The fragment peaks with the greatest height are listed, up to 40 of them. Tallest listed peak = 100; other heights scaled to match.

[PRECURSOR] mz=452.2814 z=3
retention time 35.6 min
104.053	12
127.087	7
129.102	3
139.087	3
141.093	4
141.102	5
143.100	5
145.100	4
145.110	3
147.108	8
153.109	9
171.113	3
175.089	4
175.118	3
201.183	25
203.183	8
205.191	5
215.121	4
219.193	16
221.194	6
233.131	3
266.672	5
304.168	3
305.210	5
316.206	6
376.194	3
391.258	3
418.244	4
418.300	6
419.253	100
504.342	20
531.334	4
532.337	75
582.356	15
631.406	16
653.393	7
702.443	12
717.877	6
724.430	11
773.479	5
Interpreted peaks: immonium M at 104.053, int. VA at 171.113, whole tag at 305.210, a1 at 391.258, b1 at 419.253, a2 at 504.342, b2 at 532.337, y2 at 582.356, b3 at 631.406, y3 at 653.393, b4 at 702.443, y4 at 724.430, b5 at 773.479
Call: [+304.2054]-NIVAAMK[+304.2054]
How sure: near certain, 99%
PTMs: an iTRAQ 8-plex tag on the N-terminus and an iTRAQ 8-plex tag on K7
Formula: C46[13C]14H107N15[15N]2O15S
Precursor mass error: -2.9 ppm
Share of listed intensity explained: 64%
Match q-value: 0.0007
Protein match: Flavin reductase (NADPH) (BLVRB, P30043)
Residues: 93-99
Precursor neutral mass: 1353.822 Da
Residues whose order the peaks leave open: M6-K7

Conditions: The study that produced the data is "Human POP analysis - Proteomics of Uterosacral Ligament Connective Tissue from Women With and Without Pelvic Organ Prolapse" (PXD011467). Organism(s): Homo sapiens. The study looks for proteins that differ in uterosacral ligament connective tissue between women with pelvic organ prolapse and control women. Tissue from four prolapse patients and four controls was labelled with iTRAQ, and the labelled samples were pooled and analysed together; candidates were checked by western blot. Sample details: material: uterosacral ligament connective tissue. The proteins had been digested by trypsin. Data acquired on Q Exactive.